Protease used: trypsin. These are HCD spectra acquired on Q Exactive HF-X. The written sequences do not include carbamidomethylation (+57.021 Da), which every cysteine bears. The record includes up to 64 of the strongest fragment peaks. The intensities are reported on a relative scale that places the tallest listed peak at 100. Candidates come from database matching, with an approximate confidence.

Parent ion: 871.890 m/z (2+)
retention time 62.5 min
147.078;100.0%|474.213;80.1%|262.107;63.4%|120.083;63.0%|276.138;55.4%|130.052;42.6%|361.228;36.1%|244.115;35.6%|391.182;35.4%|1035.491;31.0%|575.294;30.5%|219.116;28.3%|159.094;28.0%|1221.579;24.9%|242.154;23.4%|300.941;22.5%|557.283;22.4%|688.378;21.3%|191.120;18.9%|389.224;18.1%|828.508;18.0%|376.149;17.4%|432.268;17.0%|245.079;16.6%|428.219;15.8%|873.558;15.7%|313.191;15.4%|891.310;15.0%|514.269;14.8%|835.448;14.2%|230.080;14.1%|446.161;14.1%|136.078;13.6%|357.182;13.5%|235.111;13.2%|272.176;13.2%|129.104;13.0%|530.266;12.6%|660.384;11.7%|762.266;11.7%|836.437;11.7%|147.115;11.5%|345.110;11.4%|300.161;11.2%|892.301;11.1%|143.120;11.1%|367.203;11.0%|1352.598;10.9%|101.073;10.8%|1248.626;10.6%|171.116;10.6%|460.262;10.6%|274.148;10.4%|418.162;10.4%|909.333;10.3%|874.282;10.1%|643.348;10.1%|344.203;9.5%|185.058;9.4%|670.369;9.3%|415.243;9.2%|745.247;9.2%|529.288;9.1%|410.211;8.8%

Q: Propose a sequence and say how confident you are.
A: FAGLADLFSDNTDNDQ (99%)

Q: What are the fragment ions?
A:
y1: 147.08
y2: 262.11
y3: 376.15
b2: 219.12
b3: 276.14
b4: 389.22
b5: 460.26
b6: 575.29
b7: 688.38
b8: 835.45
y1-17: 130.05
y2-17: 245.08
y8-17: 891.31
b6-18: 557.28
b7-18: 670.37
a2: 191.12
a4: 361.23
a5: 432.27
a7: 660.38
int. AGL: 242.15
int. LAD: 300.16
int. AGLA: 313.19
int. DND: 345.11
int. GLAD: 357.18
int. SDNT: 418.16
int. DNTD: 446.16
imm Q: 101.07
imm F: 120.08
Further peaks fit a co-eluting peptide: WGFMWYTQEFGYK [z=2] - y1 147.12, y3 367.20, b3 391.18, y8 1035.49, y9 1221.58